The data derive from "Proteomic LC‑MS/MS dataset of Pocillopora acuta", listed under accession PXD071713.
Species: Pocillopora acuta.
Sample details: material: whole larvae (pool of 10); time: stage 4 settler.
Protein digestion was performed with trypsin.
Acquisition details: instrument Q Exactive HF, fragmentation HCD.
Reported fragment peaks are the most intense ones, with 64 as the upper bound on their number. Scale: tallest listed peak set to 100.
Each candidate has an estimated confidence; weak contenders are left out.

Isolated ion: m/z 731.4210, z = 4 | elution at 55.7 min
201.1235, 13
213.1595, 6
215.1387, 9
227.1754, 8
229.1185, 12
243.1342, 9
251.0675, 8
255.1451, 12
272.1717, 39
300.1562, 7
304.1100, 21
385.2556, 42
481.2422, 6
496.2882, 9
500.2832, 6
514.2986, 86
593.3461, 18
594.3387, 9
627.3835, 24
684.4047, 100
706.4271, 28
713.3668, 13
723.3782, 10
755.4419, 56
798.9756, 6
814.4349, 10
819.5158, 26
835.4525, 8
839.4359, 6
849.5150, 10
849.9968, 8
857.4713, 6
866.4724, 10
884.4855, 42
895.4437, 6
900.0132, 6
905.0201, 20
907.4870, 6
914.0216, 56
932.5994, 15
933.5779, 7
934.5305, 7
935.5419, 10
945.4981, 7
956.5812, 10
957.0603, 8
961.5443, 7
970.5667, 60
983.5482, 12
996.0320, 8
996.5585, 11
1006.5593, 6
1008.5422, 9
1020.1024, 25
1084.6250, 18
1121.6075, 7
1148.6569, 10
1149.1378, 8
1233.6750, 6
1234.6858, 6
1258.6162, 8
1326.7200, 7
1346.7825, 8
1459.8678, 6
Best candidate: LLTHQLLLTALELHTELVEAGLEIPR - very high
Formula: C133H224N34O39
Precursor mass error: -1.4 ppm
Intensity explained: 79%
Bonds covered: 18 of 25
Order not shown by the fragments: T3-Q5, T9-E12, P25-R26
Identified fragments: y6 = 684.4047, y4 = 514.2986, b17(2+) = 970.5667, y7 = 755.4419, b16(2+) = 914.0216, y8 = 884.4855, y3 = 385.2556, y2 = 272.1717, b6 = 706.4271, b7 = 819.5158, b18(2+) = 1020.1024, y5 = 627.3835, b16-H2O(2+) = 905.0201, b5 = 593.3461, b19(2+) = 1084.6250, b8 = 932.5994, internal VE-CO = 201.1235, y2-NH3 = 255.1451, y9 = 983.5482, internal VE = 229.1185, b21(2+) = 1148.6569, b15(2+) = 849.5150, y13-H2O(2+) = 723.3782, y8-H2O = 866.4724, internal LT = 215.1387, internal LE = 243.1342, y4-H2O = 496.2882, b2 = 227.1754, b12 = 1346.7825, y18(2+) = 996.0320, b17-H2O(2+) = 961.5443, y12 = 1326.7200, internal VEA = 300.1562, b14(2+) = 798.9756, b13 = 1459.8678, internal ELHT = 481.2422, internal LV = 213.1595